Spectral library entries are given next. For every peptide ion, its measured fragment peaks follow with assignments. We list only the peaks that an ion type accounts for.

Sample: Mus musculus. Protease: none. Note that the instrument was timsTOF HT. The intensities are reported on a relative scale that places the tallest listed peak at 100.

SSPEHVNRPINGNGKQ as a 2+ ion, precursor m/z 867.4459
332.19;10 <y3>
364.16;10 <internal PEH>
503.26;14 <y5>
510.24;10 <a5>
538.23;20 <b5>
609.30;5 <a6>
617.30;14 <y6>
637.30;21 <b6>
658.85;5 <y12-NH3++>
667.37;27 <y12++>
701.85;4 <b13++>
730.36;8 <b14++>
751.34;6 <b7>
771.90;9 <y14-NH3++>
780.41;55 <y14++>
785.40;4 <b15-H2O++>
785.90;19 <b15-NH3++>
794.41;100 <b15++>
823.93;6 <y15++>
827.44;17 <y8>
858.44;45 <prec-H2O++>
858.92;7 <prec-NH3++>
907.45;15 <b8>
983.55;3 <y9>
1080.56;4 <y10-NH3>
1097.58;16 <y10>
1117.58;11 <b10>
1196.64;8 <y11>
1231.63;6 <b11>
Assignment confidence: 99%

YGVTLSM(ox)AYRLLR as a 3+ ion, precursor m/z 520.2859
446.92;27 <y11+++>
469.77;18 <y7++>
513.29;18 <y8++>
569.82;44 <y9++>
620.35;100 <y10++>
669.88;31 <y11++>
698.39;68 <y12++>
Assignment confidence: 99%

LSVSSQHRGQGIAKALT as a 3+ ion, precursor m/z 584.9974
507.81;10 <y10++>
547.31;74 <y16+++>
576.34;27 <y11++>
579.00;41 <prec-H2O+++>
640.38;8 <y12++>
718.40;16 <y14-H2O++>
725.41;16 <b14++>
727.40;100 <y14++>
739.37;8 <b7>
760.92;15 <b15++>
776.93;45 <y15++>
811.45;9 <y16-H2O++>
817.46;9 <b16++>
820.45;49 <y16++>
Assignment confidence: 99%